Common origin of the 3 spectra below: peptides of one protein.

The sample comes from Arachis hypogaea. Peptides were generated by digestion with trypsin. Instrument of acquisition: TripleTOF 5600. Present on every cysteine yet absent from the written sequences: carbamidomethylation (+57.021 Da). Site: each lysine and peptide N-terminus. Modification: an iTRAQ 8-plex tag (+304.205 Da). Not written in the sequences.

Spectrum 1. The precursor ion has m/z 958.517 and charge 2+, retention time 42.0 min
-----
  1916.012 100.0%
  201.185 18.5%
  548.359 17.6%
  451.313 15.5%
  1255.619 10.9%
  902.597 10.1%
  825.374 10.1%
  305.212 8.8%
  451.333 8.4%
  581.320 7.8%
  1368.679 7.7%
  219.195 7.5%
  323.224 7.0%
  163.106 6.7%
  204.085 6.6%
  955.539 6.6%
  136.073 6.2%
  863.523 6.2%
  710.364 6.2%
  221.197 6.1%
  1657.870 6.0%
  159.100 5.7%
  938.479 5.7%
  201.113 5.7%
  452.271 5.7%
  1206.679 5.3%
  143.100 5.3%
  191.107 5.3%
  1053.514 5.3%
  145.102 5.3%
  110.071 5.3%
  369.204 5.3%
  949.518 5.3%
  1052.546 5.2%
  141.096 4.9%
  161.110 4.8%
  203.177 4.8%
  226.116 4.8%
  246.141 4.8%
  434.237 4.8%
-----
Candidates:
- FEEDLDAMLPK, 0.99
Ion assignments: {"451.31": "y1", "305.21": "whole tag", "581.32": "b2", "1368.68": "b9", "863.52": "y5", "710.36": "b3", "938.48": "b5", "1206.68": "y8", "1053.51": "b6", "949.52": "prec-H2O²⁺"}

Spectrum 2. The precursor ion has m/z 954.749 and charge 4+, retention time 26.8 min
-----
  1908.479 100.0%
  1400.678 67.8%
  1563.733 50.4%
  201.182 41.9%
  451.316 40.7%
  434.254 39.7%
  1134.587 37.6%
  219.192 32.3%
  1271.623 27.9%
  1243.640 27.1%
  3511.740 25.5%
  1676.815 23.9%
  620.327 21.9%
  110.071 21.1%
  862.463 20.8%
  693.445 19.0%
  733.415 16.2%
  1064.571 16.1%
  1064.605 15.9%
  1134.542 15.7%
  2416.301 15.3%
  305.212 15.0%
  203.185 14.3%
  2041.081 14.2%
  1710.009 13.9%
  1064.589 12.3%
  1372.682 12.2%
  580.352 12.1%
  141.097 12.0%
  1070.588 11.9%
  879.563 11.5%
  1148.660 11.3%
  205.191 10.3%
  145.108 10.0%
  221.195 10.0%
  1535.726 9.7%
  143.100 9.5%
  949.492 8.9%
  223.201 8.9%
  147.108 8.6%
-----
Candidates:
- EWLESQGHEYIVTDDKEGPDSVLEK, 0.99
Ion assignments: {"1908.48": "prec²⁺", "1400.68": "b9", "1563.73": "b10", "451.32": "y1", "434.25": "b1", "1134.59": "b7", "1271.62": "b8", "1243.64": "a8", "1676.82": "b11", "620.33": "b2", "110.07": "immonium H", "862.46": "b4", "693.45": "y3", "733.42": "b3", "2416.30": "y16", "305.21": "whole tag", "2041.08": "y13", "1710.01": "y10", "1372.68": "a9", "580.35": "y2", "1070.59": "y14²⁺", "1148.66": "y8", "949.49": "b5"}

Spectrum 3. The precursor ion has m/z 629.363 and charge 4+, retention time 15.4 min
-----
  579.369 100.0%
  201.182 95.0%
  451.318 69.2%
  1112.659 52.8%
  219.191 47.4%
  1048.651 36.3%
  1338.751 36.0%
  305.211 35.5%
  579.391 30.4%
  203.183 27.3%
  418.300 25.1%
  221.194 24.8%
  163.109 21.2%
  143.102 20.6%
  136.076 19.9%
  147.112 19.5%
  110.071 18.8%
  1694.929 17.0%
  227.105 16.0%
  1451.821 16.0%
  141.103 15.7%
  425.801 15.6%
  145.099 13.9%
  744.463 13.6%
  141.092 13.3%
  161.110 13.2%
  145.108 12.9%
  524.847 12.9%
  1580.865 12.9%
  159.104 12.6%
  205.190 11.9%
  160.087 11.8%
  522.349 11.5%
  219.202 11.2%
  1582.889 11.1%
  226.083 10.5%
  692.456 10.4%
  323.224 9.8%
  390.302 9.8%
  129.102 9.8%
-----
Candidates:
- LKM(+15.99)DPELENQIGAK, 0.99
Ion assignments: {"579.37": "y3", "451.32": "y1", "1112.66": "b4", "1048.65": "b4-CH4SO", "1338.75": "b6", "305.21": "whole tag", "418.30": "b1", "1694.93": "b9", "1451.82": "b7", "425.80": "b2²⁺", "1580.87": "b8", "522.35": "y2", "692.46": "y4", "390.30": "a1"}

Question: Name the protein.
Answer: Formate dehydrogenase, mitochondrial (Ahy_A05g022553, A0A444Z225).

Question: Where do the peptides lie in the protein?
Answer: EWLESQGHEYIVTDDKEGPDSVLEK (66-90), LKMDPELENQIGAK (228-241), FEEDLDAMLPK (242-252).

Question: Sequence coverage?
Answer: 13% of the sequence (50 out of 383 residues).